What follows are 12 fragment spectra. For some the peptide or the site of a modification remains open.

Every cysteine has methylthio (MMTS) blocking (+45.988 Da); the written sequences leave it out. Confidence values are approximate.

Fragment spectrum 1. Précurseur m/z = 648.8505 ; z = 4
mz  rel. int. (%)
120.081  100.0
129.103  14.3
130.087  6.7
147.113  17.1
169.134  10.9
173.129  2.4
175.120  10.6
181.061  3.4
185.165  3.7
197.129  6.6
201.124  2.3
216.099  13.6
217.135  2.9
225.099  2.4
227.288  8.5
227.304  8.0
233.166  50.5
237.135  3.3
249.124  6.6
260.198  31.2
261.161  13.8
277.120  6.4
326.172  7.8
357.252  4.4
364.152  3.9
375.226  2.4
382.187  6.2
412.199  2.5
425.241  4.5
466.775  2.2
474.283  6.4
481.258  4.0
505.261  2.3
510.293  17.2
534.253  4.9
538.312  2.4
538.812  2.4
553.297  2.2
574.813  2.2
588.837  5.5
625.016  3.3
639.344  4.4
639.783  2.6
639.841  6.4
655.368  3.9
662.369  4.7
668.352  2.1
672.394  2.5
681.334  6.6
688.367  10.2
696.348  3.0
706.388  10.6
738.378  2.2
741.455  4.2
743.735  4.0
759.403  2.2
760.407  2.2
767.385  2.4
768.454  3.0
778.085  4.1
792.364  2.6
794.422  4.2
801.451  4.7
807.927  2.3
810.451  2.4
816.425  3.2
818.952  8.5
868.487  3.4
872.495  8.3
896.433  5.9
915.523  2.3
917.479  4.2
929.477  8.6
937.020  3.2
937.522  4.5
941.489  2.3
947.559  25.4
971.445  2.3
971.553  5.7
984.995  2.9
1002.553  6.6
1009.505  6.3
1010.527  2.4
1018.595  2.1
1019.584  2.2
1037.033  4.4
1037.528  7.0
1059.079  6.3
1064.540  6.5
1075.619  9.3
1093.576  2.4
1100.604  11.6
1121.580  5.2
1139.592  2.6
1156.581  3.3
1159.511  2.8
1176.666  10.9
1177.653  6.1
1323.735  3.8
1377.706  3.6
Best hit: not identified

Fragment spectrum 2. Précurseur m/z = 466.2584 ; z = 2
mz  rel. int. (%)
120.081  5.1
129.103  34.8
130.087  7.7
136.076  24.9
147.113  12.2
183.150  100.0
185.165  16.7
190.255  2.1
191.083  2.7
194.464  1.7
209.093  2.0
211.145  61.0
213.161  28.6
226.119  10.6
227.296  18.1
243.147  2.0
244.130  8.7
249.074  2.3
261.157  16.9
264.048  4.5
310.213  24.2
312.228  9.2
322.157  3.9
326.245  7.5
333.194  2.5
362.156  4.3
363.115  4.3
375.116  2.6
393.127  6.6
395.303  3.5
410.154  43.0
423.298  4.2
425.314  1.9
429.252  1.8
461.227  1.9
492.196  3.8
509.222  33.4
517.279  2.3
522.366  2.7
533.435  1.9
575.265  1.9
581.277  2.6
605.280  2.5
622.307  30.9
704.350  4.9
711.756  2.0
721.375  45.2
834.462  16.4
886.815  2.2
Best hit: no reliable match

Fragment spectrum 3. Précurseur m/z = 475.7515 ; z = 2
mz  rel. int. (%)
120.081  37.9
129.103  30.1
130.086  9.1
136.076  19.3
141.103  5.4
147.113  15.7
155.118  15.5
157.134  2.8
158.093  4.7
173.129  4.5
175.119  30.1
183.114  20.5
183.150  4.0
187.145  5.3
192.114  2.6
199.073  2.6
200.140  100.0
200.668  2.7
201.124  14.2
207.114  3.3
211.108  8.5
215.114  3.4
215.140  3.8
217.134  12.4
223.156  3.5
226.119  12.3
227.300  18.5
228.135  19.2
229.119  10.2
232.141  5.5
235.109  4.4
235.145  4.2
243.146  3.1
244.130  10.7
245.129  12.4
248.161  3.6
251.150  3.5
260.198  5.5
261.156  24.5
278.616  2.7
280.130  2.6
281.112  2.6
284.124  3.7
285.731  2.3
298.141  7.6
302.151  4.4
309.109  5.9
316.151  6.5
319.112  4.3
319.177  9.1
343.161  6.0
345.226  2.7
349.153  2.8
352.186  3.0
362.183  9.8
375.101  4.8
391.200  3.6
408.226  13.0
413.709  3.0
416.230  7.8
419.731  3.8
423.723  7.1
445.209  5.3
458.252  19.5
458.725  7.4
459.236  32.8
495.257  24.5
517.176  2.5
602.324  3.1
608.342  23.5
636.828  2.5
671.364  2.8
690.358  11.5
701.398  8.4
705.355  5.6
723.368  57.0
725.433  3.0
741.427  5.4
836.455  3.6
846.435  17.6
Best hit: NLDLSFNK (secure)
What each peak is:
ion	m/z
a2	200.140
y6	723.368
immonium F	120.081
y1-H2O	129.103
y4	495.257
y2	261.156
y5	608.342
internal LS-H2O	183.114
b2	228.135
y1	147.113
internal LS	201.124
y3	408.226
y2-NH3	244.130
internal LD	229.119
y1-NH3	130.086
b2-NH3	211.108
internal DLS-H2O	298.141
internal DLS	316.151
b3	343.161
y6-H2O	705.355
internal LS-CO	173.129
internal SF	235.109
y3-NH3	391.200
y7	836.455
internal SF-CO	207.114
y2-H2O	243.146
internal SFN	349.153

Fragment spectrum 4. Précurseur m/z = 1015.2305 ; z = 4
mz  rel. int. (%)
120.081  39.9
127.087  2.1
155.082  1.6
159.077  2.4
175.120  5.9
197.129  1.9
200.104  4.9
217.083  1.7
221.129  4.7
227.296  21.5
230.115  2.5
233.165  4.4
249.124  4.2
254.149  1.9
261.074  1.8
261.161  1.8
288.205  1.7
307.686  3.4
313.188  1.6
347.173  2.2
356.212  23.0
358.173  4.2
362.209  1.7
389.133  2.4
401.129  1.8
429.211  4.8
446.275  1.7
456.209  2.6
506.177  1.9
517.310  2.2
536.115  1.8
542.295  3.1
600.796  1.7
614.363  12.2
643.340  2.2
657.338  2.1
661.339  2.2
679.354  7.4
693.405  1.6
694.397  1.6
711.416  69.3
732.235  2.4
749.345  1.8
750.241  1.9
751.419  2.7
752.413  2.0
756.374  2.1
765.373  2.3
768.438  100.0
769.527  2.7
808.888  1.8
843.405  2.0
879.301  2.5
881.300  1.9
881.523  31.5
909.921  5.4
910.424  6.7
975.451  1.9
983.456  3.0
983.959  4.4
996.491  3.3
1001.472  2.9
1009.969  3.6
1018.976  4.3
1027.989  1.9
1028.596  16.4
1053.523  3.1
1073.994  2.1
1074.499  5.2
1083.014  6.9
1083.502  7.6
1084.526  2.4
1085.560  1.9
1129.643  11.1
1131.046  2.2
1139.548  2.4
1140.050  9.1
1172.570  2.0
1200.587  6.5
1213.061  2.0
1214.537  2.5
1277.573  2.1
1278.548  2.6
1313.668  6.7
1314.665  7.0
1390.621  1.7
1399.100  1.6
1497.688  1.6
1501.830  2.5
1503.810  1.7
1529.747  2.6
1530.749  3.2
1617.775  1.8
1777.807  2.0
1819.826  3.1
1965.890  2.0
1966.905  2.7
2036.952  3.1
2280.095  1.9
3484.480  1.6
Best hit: unknown

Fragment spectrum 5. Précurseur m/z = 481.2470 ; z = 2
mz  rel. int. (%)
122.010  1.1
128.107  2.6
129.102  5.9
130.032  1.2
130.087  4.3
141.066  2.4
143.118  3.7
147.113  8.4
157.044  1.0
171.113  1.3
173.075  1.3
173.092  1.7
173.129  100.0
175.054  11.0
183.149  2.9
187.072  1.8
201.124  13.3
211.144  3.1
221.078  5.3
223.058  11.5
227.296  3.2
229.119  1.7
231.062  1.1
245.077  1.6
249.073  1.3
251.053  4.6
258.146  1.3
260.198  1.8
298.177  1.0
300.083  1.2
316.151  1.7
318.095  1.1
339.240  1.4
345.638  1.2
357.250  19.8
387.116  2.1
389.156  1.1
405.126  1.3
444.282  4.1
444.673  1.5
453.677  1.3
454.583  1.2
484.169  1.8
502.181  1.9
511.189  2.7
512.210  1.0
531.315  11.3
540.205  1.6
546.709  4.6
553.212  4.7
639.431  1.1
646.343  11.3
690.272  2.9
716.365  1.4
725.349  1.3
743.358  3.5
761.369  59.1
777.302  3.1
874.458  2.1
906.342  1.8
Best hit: SLDDSSPLK (secure)
What each peak is:
ion	m/z
a2	173.129
y7	761.369
y3	357.250
b2	201.124
y5	531.315
y6	646.343
y1	147.113
y1-H2O	129.102
y1-NH3	130.087
y4	444.282
y7-H2O	743.358
internal PL	211.144
internal PL-CO	183.149
y8	874.458
y2	260.198
b3	316.151
internal LD	229.119
y3-H2O	339.240
internal DDSS	405.126
internal DDS-H2O	300.083
internal DD	231.062
internal DDS	318.095
internal SPL	298.177

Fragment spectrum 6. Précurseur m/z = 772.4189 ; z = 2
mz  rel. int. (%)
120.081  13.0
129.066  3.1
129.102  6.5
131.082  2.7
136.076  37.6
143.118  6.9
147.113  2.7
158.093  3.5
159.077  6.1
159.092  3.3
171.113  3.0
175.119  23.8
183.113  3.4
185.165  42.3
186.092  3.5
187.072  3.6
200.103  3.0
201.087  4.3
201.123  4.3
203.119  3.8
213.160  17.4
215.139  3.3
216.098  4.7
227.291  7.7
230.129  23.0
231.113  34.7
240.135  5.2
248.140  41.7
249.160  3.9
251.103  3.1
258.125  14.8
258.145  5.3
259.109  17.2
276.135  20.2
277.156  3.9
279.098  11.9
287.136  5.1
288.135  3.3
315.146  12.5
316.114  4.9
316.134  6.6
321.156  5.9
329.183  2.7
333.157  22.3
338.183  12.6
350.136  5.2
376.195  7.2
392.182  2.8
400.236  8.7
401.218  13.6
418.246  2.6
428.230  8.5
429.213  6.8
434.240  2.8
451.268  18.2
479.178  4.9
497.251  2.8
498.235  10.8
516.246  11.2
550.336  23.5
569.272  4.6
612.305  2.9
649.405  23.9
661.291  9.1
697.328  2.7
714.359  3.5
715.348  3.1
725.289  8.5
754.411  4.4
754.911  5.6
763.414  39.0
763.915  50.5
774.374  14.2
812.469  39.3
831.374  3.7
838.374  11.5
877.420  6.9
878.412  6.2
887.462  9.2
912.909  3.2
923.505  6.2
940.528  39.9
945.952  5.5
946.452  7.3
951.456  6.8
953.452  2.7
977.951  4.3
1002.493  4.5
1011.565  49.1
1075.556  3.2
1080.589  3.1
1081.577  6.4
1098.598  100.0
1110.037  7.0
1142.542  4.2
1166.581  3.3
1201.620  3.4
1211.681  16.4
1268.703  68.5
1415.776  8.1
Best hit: unassigned

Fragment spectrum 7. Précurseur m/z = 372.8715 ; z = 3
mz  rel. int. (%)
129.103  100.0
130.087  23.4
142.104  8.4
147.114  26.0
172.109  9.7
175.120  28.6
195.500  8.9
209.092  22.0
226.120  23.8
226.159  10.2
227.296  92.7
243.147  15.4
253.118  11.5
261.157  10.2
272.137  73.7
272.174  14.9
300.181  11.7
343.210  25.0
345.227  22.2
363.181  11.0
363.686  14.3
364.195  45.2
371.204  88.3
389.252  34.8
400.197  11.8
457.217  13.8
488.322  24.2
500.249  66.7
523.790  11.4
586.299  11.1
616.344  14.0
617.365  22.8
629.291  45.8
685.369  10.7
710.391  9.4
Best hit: RDVEEVNKK (secure)
What each peak is:
ion	m/z
y1-H2O	129.103
b3	371.204
b2	272.137
b4	500.249
b5	629.291
y3	389.252
y1	147.114
a3	343.210
y4	488.322
y1-NH3	130.087
y5	617.365
internal NK	243.147
y5-H2O++	300.181

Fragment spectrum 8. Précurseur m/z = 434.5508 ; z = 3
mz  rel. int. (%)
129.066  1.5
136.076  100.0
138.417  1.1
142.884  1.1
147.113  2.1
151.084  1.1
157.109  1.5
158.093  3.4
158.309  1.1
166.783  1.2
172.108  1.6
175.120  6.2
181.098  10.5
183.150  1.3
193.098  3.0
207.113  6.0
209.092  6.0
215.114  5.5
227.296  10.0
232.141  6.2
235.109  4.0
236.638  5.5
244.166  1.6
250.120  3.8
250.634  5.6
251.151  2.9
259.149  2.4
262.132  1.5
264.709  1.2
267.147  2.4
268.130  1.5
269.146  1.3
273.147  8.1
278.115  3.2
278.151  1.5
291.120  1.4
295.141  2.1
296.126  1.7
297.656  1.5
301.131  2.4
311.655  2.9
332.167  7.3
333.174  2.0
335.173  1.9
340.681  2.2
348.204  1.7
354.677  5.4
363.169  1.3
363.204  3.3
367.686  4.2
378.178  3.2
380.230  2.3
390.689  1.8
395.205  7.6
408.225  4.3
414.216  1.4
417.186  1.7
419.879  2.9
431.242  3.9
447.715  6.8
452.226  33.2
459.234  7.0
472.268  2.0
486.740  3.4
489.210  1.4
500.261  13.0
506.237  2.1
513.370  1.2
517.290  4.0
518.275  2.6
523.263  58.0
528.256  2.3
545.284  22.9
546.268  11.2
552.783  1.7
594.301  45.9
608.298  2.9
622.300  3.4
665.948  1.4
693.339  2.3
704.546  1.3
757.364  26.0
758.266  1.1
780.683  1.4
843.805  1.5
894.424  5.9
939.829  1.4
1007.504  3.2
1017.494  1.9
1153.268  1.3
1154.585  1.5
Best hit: none found

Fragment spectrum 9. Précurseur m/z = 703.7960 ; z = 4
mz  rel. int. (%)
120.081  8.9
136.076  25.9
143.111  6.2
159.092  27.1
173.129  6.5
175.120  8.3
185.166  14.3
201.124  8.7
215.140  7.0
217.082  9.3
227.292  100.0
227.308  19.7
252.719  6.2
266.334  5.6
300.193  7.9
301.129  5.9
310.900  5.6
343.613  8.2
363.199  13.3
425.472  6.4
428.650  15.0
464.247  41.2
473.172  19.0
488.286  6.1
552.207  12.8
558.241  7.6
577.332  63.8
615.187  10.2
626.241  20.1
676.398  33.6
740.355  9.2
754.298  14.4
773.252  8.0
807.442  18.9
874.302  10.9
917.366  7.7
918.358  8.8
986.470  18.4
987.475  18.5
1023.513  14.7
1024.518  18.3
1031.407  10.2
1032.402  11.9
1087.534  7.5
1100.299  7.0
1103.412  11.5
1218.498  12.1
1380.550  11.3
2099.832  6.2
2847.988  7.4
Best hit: none found

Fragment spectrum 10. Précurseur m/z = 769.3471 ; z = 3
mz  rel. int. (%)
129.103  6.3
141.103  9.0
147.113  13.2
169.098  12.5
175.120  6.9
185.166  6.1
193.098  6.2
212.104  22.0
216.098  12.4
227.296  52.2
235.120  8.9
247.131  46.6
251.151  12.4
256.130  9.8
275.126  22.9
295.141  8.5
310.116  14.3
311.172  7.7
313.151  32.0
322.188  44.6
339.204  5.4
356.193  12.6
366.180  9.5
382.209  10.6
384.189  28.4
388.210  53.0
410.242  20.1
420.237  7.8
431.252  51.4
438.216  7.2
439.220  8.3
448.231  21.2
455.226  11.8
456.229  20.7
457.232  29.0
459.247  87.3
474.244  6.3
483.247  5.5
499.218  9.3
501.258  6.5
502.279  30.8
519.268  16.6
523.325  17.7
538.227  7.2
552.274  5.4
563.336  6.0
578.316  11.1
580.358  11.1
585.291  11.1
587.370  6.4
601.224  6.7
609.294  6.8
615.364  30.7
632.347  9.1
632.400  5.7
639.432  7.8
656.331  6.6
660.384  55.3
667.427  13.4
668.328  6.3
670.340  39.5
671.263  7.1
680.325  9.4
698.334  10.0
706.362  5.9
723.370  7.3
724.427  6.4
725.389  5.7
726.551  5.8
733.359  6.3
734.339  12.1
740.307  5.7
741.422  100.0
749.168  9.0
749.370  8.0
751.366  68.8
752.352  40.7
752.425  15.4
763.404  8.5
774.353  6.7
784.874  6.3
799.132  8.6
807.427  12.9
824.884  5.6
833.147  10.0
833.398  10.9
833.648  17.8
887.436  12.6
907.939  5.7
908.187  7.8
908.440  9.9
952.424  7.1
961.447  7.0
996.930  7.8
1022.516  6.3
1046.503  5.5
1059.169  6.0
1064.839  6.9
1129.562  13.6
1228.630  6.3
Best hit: no reliable match

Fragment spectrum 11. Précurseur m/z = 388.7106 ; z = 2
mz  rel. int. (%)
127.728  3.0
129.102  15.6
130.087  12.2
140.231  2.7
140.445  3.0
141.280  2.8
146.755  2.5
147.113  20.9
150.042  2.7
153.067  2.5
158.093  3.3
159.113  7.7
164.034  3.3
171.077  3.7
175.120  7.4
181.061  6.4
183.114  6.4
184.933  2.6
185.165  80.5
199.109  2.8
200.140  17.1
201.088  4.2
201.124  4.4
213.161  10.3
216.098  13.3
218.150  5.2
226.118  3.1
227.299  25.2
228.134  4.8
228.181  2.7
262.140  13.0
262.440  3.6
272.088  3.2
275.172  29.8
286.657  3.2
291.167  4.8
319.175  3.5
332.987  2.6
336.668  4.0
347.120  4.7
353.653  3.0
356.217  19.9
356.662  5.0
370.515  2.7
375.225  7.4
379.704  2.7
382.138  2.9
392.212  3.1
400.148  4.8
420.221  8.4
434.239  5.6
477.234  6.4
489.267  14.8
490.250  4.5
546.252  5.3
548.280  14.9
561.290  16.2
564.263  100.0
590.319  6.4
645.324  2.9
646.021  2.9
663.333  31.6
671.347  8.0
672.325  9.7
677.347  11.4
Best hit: LVSSDGAK (probable)
What each peak is:
ion	m/z
y6	564.263
a2	185.165
y7	663.333
y3	275.172
y1	147.113
y2-H2O	200.140
y1-H2O	129.102
y1-NH3	130.087
b2	213.161
y5	477.234
y6-H2O	546.252
y2	218.150
internal SSDG	347.120
y2-NH3	201.124
y7-H2O	645.324
p-H2O++	379.704

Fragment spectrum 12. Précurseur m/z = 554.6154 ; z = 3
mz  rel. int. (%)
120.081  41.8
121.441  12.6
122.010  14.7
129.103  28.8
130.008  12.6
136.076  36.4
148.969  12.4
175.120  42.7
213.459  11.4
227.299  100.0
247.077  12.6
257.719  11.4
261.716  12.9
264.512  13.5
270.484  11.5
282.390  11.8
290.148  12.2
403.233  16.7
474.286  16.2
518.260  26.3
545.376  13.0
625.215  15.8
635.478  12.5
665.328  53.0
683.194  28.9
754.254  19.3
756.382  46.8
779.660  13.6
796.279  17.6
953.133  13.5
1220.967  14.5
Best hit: IPLTESDLQFDLDR (probable)
What each peak is:
ion	m/z
y5	665.328
b7	756.382
y1	175.120
immonium F	120.081
y4	518.260
y3	403.233
y2	290.148

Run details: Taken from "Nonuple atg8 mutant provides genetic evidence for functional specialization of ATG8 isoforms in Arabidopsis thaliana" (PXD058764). Sample origin: Arabidopsis thaliana. Proteins were proteolysed with trypsin. How were the spectra acquired? On Orbitrap Exploris 480, using HCD.